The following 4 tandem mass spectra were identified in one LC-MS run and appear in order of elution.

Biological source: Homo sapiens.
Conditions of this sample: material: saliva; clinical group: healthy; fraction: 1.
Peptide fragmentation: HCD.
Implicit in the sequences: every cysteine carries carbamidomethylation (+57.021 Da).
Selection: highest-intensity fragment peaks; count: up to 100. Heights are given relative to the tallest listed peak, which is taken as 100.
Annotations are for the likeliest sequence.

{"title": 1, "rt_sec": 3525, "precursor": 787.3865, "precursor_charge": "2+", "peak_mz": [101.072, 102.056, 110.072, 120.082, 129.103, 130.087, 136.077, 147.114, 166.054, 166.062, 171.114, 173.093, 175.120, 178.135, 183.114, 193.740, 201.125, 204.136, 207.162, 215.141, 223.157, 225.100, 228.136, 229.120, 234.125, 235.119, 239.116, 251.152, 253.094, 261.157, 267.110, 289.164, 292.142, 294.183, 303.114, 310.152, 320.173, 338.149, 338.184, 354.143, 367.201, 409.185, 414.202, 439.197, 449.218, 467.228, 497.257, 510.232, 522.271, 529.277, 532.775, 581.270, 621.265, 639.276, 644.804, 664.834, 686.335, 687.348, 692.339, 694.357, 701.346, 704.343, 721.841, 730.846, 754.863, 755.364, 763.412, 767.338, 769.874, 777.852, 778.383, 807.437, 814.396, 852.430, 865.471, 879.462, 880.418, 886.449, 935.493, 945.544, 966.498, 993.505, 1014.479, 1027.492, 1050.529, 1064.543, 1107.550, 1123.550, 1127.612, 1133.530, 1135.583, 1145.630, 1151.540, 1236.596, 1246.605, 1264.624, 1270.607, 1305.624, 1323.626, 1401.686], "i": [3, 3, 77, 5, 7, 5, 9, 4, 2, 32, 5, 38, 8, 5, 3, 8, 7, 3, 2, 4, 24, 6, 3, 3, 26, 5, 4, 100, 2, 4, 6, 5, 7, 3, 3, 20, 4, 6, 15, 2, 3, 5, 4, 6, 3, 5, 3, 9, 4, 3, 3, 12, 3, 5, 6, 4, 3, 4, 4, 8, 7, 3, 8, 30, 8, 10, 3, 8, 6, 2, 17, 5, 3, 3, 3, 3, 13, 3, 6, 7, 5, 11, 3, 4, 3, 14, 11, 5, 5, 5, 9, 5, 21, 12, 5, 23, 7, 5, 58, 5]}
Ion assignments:
  173.093 y2 +PG
  310.152 y3 +H
  439.197 y4 +E
  510.232 y5 +A
  581.270 y6 +A
  694.357 y7 +L
  807.437 y8 +L
  935.493 y9 +Q
  1050.529 y10 +D
  1107.550 y11 +G
  1236.596 y12 +E
  1323.626 y13 +S
  730.846 y14^2 +H
  251.152 b2 +LH
  338.184 b3 +S
  467.228 b4 +E
  639.276 b6 +GD
  767.338 b7 +Q
  880.418 b8 +L
  993.505 b9 +L
  497.257 b9^2
  1064.543 b10 +A
  532.775 b10^2
  1135.583 b11 +A
  1264.624 b12 +E
  1401.686 b13 +H
  701.346 b13^2
  292.142 y3-H2O
  1305.624 y13-H2O
  721.841 y14-H2O^2
  320.173 b3-H2O
  449.218 b4-H2O
  621.265 b6-H2O
  1246.605 b12-H2O
  692.339 b13-H2O^2
  223.157 a2
  852.430 a8
  778.383 p-H2O^2
  225.100 internal HS
  235.119 internal HP
  239.116 internal EH-CO
  267.110 internal EH
  338.149 internal AEH
  354.143 internal HSE
  409.185 internal AAEH
  414.202 internal GDQL
  101.072 immonium Q
  102.056 immonium E
  110.072 immonium H
Candidates: {"LHSEGDQLLAAEHPG": "99%"}

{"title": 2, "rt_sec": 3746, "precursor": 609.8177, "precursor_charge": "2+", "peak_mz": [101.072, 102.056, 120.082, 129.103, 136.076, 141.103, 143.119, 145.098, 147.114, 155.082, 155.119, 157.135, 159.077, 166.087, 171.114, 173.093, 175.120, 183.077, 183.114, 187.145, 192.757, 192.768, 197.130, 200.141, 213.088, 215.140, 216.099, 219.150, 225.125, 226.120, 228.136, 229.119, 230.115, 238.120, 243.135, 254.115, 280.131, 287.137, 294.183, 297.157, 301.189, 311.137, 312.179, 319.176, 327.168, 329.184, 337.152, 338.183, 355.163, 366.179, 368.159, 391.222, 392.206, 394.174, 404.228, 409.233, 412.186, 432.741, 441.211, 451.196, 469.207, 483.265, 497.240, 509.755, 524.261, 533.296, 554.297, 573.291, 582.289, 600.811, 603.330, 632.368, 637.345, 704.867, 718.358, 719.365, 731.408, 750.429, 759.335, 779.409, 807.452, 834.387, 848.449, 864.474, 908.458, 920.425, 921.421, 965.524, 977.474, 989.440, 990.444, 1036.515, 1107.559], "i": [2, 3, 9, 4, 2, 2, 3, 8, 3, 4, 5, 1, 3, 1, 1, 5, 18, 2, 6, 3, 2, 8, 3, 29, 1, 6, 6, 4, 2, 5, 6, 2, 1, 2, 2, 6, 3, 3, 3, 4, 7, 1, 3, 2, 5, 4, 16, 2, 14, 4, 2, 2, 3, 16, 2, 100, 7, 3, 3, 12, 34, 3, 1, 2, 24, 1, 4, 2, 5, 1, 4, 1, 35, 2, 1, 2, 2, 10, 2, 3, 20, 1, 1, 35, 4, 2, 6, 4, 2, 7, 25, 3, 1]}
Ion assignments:
  175.120 y1 +R
  312.179 y2 +H
  409.233 y3 +P
  524.261 y4 +D
  637.345 y5 +I
  750.429 y6 +I
  807.452 y7 +G
  404.228 y7^2
  864.474 y8 +G
  432.741 y8^2
  965.524 y9 +T
  483.265 y9^2
  554.297 y11^2 +AA
  183.077 b2 +[-17.0265]-QA
  254.115 b3 +A
  355.163 b4 +T
  412.186 b5 +G
  469.207 b6 +G
  582.289 b7 +I
  391.222 y3-H2O
  392.206 y3-NH3
  337.152 b4-H2O
  394.174 b5-H2O
  451.196 b6-H2O
  155.082 a2
  226.120 a3
  327.168 a4
  441.211 a6
  600.811 p-H2O^2
  143.119 internal GI-CO
  145.098 internal AT-CO
  159.077 internal TG
  171.114 internal GI
  173.093 internal AT
  213.088 internal DP
  216.099 internal TGG
  228.136 internal GGI
  229.119 internal ID
  230.115 internal ATG
  287.137 internal ATGG
  329.184 internal TGGI
  101.072 immonium Q
Candidates: {"[-17.0265]-QAATGGIIDPHR": "99%"}

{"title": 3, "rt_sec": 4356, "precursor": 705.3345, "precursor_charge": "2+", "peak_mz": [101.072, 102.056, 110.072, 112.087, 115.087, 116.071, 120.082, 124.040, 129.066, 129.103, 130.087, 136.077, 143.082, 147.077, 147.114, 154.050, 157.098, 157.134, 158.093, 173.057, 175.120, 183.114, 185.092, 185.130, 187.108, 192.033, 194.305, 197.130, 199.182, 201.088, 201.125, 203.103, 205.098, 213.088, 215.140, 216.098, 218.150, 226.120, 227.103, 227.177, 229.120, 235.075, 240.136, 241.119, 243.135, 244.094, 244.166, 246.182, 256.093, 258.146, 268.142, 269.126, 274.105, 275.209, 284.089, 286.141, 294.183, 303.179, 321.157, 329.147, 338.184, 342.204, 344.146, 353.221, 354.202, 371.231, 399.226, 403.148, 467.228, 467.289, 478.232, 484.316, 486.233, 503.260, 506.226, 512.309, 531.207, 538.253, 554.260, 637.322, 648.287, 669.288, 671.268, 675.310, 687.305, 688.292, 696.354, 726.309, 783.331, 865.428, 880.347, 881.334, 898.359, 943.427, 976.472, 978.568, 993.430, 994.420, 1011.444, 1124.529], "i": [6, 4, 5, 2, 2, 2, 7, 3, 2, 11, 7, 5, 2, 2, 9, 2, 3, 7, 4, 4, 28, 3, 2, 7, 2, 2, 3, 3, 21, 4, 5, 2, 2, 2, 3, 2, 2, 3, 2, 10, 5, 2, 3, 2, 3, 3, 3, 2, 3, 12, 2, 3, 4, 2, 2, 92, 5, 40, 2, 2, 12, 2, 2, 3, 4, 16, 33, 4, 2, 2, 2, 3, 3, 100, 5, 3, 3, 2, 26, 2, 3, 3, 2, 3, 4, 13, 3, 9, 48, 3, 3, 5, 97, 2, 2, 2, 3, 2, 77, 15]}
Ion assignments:
  175.120 y1 +R
  338.184 y2 +Y
  467.228 y3 +E
  554.260 y4 +S
  669.288 y5 +N[+0.9840]
  726.309 y6 +G
  783.331 y7 +G
  898.359 y8 +D
  1011.444 y9 +I
  506.226 y9^2
  1124.529 y10 +I
  173.057 b2 +GD
  286.141 b3 +I
  399.226 b4 +I
  512.309 b5 +I
  158.093 y1-NH3
  321.157 y2-NH3
  880.347 y8-H2O
  881.334 y8-NH3
  993.430 y9-H2O
  994.420 y9-NH3
  258.146 a3
  371.231 a4
  484.316 a5
  199.182 internal II-CO
  201.125 internal DI-CO
  227.177 internal II
  229.120 internal DI
  342.204 internal DII
  102.056 immonium E
  112.087 immonium R-NH3
  136.077 immonium Y
Candidates: {"GDIIIDGGN[+0.9840]SEYR": "99%"}

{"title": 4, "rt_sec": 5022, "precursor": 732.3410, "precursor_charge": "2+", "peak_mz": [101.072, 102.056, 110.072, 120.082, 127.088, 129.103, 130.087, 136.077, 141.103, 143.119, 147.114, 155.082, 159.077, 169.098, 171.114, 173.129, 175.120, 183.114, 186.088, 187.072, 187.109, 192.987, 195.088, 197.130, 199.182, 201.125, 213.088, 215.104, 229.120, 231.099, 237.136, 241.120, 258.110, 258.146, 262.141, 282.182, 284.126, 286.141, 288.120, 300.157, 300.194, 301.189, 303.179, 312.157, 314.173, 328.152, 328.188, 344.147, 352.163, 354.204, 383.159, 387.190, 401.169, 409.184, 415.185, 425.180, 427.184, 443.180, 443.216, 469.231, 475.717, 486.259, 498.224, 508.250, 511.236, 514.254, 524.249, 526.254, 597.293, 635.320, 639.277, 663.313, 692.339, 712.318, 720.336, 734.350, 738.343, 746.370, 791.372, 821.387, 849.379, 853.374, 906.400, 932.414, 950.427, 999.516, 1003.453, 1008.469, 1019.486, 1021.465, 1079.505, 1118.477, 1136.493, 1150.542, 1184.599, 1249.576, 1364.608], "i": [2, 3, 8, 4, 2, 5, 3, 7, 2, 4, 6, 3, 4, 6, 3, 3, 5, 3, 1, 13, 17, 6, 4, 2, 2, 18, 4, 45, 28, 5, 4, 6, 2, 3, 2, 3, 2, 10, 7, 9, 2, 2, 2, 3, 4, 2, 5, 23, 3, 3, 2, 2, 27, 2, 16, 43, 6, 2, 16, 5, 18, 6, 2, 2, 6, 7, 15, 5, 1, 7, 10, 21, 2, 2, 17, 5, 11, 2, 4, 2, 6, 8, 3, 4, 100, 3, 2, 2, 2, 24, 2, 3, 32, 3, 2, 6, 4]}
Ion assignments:
  231.099 y2 +PD
  288.120 y3 +G
  425.180 y4 +H
  524.249 y5 +V
  639.277 y6 +D
  738.343 y7 +V
  853.374 y8 +D
  950.427 y9 +P
  475.717 y9^2
  1021.465 y10 +A
  511.236 y10^2
  1136.493 y11 +N[+0.9840]
  1249.576 y12 +I
  1364.608 y13 +D
  215.104 b2 +VD
  328.188 b3 +I
  443.216 b4 +N[+0.9840]
  514.254 b5 +A
  213.088 y2-H2O
  720.336 y7-H2O
  932.414 y9-H2O
  1003.453 y10-H2O
  1118.477 y11-H2O
  187.109 a2
  300.194 a3
  486.259 a5
  127.088 internal GP-CO
  141.103 internal AP-CO
  155.082 internal GP
  159.077 internal N[+0.9840]A-CO
  169.098 internal AP
  187.072 internal N[+0.9840]A
  195.088 internal HG
  201.125 internal DI-CO
  229.120 internal DI
  237.136 internal VH
  284.126 internal N[+0.9840]AP
  300.157 internal IN[+0.9840]A
  312.157 internal PDV
  314.173 internal VDV
  344.147 internal DIN[+0.9840]
  352.163 internal DVH
  409.184 internal DVHG
  415.185 internal DIN[+0.9840]A
  427.184 internal PDVD
  526.254 internal PDVDV
  663.313 internal PDVDVH
  110.072 immonium H
Candidates: {"VDIN[+0.9840]APDVDVHGPD": "99%"}